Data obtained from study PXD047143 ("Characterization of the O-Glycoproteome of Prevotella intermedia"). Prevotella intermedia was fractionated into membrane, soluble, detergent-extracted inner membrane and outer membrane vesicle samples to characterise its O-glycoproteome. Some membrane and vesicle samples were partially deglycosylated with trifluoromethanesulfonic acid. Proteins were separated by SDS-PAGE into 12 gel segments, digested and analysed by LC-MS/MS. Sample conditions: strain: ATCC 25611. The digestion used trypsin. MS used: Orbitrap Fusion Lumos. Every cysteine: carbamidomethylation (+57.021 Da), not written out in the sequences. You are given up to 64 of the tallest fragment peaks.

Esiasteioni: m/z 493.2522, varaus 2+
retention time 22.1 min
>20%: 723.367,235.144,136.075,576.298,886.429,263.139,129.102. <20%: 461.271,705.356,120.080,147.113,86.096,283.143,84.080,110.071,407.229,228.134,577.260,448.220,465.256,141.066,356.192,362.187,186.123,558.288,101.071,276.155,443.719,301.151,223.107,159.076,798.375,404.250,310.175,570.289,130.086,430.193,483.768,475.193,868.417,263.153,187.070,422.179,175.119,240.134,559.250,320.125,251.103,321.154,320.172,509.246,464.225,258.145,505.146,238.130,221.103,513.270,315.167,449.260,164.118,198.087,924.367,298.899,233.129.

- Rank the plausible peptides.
  VYFDGKEK
Match confidence: high

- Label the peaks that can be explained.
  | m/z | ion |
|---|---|
| 147.113 | y1 |
| 276.155 | y2 |
| 404.250 | y3 |
| 461.271 | y4 |
| 576.298 | y5 |
| 723.367 | y6 |
| 362.187 | y6(2+) |
| 886.429 | y7 |
| 443.719 | y7(2+) |
| 263.139 | b2 |
| 129.102 | y1-18 |
| 130.086 | y1-17 |
| 258.145 | y2-18 |
| 558.288 | y5-18 |
| 705.356 | y6-18 |
| 868.417 | y7-18 |
| 235.144 | a2 |
| 186.123 | internal-GK |
| 301.151 | internal-DGK |
| 315.167 | internal-GKE |
| 320.125 | internal-FDG |
| 430.193 | internal-DGKE |
| 448.220 | internal-FDGK |
| 84.080 | K-17 immonium |
| 120.080 | F immonium |
| 136.075 | Y immonium |